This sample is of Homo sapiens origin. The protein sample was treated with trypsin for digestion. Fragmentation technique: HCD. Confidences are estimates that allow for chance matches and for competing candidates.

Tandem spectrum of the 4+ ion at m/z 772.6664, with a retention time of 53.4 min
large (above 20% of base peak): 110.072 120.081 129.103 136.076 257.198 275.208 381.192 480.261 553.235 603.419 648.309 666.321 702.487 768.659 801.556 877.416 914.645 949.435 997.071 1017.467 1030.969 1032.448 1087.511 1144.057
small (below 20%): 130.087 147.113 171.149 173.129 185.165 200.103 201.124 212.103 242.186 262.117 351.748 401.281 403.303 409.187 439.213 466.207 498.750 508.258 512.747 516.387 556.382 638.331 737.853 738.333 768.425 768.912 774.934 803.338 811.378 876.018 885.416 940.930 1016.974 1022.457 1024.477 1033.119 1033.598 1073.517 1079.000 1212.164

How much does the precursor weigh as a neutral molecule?
Taking the proton mass 1.00728 off the m/z and then multiplying by 4 gives 3086.636 Da.

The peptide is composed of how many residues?
Number of residues: 27.

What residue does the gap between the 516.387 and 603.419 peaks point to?
The gap is 87.032, which matches serine (S), residue mass 87.032.

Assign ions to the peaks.
y(1) +K 147.11; y(2) +K 275.21; y(3) +K 403.30; y(4) +L 516.39; y(5) +S 603.42; y(6) +V 702.49; y(6)^2 351.75; y(7) +V 801.56; y(7)^2 401.28; y(8) +L 914.65; y(14)^2 876.02; y(17)^2 +GGQ 997.07; b(2) +AQ 200.10; b(4) +EH 466.21; b(5) +S 553.24; b(6) +L 666.32; b(8) +PN 877.42; b(8)^2 439.21; b(9) +F 1024.48; b(9)^2 512.75; b(14)^2 737.85; b(15)^2 +F 811.38; b(17)^2 +FE 949.44; b(18)^2 +Y 1030.97; b(19)^2 +L 1087.51; b(20)^2 +L 1144.06; y(1)-H2O 129.10; y(1)-NH3 130.09; y(2)-H2O 257.20; b(6)-H2O 648.31; b(17)-NH3^2 940.93; b(18)-NH3^2 1022.46; b(19)-NH3^2 1079.00; SL-CO internal 173.13; SL internal 201.12; PN internal 212.10; LK internal 242.19; NF internal 262.12; H immonium 110.07; F immonium 120.08; Y immonium 136.08

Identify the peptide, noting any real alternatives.
1. AQEHSLPNFAGGQHFFEYLLVVSLKKK - 0.99

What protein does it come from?
DENN domain-containing protein 2D (DENND2D, Q9H6A0), residues 39 to 65.

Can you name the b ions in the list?
b2, b4, b5, b6, b8, b9, b14, b15, b17, b18, b19 and b20.

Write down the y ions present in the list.
y1, y2, y3, y4, y5, y6, y7, y8, y14 and y17.

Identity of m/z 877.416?
At m/z 877.416: b(8), corresponding to the first 8 residues (AQEHSLPN), charge 1+.